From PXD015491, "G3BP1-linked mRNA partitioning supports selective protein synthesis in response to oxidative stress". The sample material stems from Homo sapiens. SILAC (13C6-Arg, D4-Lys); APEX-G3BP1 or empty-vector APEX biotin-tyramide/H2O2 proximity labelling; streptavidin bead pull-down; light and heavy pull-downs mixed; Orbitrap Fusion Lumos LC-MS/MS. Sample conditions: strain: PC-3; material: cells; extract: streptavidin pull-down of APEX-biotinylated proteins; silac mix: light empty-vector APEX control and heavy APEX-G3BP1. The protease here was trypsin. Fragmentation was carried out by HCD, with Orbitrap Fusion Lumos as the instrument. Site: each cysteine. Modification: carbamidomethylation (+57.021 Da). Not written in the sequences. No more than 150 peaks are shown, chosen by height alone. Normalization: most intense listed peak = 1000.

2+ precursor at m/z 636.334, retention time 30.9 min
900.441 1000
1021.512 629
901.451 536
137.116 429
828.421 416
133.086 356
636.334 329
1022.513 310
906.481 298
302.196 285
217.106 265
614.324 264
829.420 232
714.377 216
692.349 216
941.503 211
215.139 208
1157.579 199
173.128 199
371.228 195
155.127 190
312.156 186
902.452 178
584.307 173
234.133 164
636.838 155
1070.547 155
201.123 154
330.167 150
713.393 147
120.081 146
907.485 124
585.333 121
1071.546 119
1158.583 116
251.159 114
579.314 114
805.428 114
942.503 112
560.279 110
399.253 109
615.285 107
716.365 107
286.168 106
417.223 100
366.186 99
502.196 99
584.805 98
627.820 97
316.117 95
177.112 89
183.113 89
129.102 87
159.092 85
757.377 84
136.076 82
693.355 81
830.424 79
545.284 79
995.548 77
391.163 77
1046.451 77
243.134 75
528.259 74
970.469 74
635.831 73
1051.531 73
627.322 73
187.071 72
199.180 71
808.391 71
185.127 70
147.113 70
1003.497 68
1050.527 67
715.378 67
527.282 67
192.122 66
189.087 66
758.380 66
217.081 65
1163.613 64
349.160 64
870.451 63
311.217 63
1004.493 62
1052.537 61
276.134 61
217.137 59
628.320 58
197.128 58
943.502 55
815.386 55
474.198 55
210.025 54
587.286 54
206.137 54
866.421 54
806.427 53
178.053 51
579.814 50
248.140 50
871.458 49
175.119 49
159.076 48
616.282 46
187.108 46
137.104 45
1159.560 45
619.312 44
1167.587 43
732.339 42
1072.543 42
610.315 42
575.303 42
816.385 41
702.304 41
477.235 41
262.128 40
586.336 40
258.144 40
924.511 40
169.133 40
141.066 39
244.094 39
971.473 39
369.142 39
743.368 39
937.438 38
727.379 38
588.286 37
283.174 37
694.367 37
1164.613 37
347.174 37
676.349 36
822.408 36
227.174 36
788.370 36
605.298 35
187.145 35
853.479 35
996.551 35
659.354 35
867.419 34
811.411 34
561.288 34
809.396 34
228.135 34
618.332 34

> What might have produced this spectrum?
NK[Label:13C(6)15N(2)]DTLFQDFK[Label:13C(6)15N(2)]
Est. probability: 0.99

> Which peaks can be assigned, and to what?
[(120.08, "immonium F"), (137.12, "y1-H2O+"), (155.13, "y1+"), (234.13, "b2-NH3+"), (251.16, "b2+"), (302.20, "y2+"), (312.16, "internal DTL-H2O"), (330.17, "internal DTL"), (349.16, "b3-NH3+"), (366.19, "b3+"), (391.16, "internal FQD"), (417.22, "y3+"), (477.24, "internal DTLF"), (528.26, "y4-NH3+"), (545.28, "y4+"), (579.31, "y9++"), (579.81, "y9++ isotope"), (627.32, "precursor-H2O++"), (627.82, "precursor-NH3++"), (628.32, "precursor-NH3++ isotope"), (636.33, "precursor++"), (636.84, "precursor++ isotope"), (692.35, "y5+"), (693.36, "y5+ isotope"), (727.38, "b6+"), (805.43, "y6+"), (806.43, "y6+ isotope"), (906.48, "y7+"), (907.49, "y7+ isotope"), (970.47, "b8+"), (971.47, "b8+ isotope"), (1003.50, "y8-H2O+"), (1004.49, "y8-H2O+ isotope"), (1021.51, "y8+"), (1022.51, "y8+ isotope")]

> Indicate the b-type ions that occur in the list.
b2, b3, b6 and b8.

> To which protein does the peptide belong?
Unconventional myosin-Id (MYO1D, O94832), residues 523 to 532.

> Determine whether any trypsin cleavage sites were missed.
None.